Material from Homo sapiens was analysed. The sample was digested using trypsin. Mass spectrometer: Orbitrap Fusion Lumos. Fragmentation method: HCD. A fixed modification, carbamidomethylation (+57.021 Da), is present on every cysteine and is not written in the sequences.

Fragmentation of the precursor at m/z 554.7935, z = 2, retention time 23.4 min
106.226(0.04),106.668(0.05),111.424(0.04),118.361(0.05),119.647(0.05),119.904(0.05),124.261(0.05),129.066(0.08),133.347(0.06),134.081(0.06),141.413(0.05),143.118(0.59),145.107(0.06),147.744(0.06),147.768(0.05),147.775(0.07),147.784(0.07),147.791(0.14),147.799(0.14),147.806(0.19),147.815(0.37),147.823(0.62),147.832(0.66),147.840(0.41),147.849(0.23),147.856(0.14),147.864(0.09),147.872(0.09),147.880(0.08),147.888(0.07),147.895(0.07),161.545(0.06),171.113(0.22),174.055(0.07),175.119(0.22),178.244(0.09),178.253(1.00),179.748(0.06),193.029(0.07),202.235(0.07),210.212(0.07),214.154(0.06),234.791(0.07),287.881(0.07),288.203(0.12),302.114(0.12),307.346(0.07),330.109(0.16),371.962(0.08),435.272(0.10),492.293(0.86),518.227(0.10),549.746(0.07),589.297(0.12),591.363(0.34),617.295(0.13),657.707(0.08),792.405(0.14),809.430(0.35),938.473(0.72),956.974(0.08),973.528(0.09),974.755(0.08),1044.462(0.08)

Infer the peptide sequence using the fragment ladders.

From precursor m/z 554.7935 and charge 2+, the neutral mass comes to 1107.572 Da.

y series, C-terminal residue first, counted from water plus a proton (19.018):
y1 175.119: +156.101 = R
y2 288.203: +113.084 = L/I
y3 435.272: +147.069 = F
y4 492.293: +57.021 = G
y5 591.363: +99.070 = V
y? 809.430: +218.067 = tentatively A + M(+15.99), or M + S, order unknown
y? 938.473: +129.043 = E
From: last y ion; to: whole peptide (MH+); difference: 170.11 = tentatively A + V, or G + L/I, order unknown

b ladder as read from the N-terminus, with a proton (1.007) as the base:
b2 171.113: +170.106 = tentatively A + V, or G + L/I, order unknown
b? 518.227: +347.114 = residues left unassigned
b? 617.295: +99.068 = V

Result: (170.106 Da)E(218.067 Da)VGFLR, incomplete where a mass is shown. L is written for L/I.

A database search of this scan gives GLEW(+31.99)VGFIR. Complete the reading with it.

170.106 = GL (calculated 170.106)
218.067 = W(+31.99) (calculated 218.069)
Its calculated mass is 1107.571 Da, and the precursor gives 1107.572.

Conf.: 0.90
Assignments:
a2: 143.118
b2: 171.113
y1: 175.119
y2: 288.203
y3: 435.272
y4: 492.293
b4: 518.227
a5: 589.297
y5: 591.363
b5: 617.295
y6-NH3: 792.405
y6: 809.430
y7: 938.473